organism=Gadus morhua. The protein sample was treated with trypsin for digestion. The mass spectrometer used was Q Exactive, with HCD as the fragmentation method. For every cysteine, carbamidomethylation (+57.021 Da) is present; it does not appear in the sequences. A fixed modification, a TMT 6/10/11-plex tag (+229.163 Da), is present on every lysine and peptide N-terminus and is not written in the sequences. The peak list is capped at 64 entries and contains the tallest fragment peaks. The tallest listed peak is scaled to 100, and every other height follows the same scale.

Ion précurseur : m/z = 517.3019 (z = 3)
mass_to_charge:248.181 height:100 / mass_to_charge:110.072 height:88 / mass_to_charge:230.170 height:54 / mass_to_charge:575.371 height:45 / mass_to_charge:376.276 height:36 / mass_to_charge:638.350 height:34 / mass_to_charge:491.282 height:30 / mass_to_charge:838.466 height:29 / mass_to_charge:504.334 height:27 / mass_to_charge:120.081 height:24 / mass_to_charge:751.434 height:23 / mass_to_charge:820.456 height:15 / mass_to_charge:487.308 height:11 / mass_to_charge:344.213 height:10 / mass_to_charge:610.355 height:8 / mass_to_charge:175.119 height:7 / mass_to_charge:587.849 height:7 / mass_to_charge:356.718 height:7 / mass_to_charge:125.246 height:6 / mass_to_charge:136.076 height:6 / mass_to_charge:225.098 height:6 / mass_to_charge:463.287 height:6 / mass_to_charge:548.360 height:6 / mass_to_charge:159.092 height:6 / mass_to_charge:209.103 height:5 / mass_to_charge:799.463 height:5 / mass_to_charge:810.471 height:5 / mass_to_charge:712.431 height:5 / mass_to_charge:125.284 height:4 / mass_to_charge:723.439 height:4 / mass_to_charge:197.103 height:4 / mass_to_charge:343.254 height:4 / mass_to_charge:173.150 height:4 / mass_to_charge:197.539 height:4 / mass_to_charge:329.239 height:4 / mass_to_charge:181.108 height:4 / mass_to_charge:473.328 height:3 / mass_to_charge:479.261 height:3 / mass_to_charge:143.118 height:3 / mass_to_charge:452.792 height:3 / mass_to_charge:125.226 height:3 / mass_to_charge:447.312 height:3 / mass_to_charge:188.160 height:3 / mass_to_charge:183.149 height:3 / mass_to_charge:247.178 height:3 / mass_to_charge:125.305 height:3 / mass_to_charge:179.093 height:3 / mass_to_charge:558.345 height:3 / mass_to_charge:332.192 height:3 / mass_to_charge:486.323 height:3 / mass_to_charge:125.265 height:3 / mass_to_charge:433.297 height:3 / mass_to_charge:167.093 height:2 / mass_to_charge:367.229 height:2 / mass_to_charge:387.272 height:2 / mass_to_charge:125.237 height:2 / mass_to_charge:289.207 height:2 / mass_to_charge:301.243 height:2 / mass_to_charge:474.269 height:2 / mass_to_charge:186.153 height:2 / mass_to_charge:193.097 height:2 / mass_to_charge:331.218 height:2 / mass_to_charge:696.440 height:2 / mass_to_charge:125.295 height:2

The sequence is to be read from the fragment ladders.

The precursor is at m/z 517.3019, its charge is 3+, and its neutral mass is 1548.884 Da.

Take water plus a proton (19.018) as the start and read the y series from the C-terminus:
y1 376.276: +357.258 = K(+229.16)
y2 504.334: +128.058 = Q
y3 575.371: +71.037 = A
y4 712.431: +137.060 = H
y5 799.463: +87.032 = S
From the end of the y ladder to the whole peptide (MH+): 750.43 = a gap, not read here

Stepping through the b ions from the N-terminus, beginning from a proton (1.007):
b1 344.213: +343.206 = N with the terminal +229.16
b2 491.282: +147.069 = F
b3 638.350: +147.068 = F
b4 751.434: +113.084 = L/I
b5 838.466: +87.032 = S

The match is NFFLSHAQK (calculated mass 1548.882 Da). These steps cannot tell L from I.

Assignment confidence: 99%
Identified fragments: {"110.072": "Imm-H", "120.081": "Imm-F", "181.108": "HA-CO internal", "197.103": "SH-CO internal", "209.103": "HA internal", "225.098": "SH internal", "230.170": "tag ion", "344.213": "b1+", "356.718": "y4++", "376.276": "y1+", "463.287": "a2+", "479.261": "b6-H2O++", "486.323": "y2-H2O+", "487.308": "y2-NH3+", "491.282": "b2+", "504.334": "y2+", "558.345": "y3-NH3+", "575.371": "y3+", "610.355": "a3+", "638.350": "b3+", "712.431": "y4+", "723.439": "a4+", "751.434": "b4+", "799.463": "y5+", "810.471": "a5+", "820.456": "b5-H2O+", "838.466": "b5+"}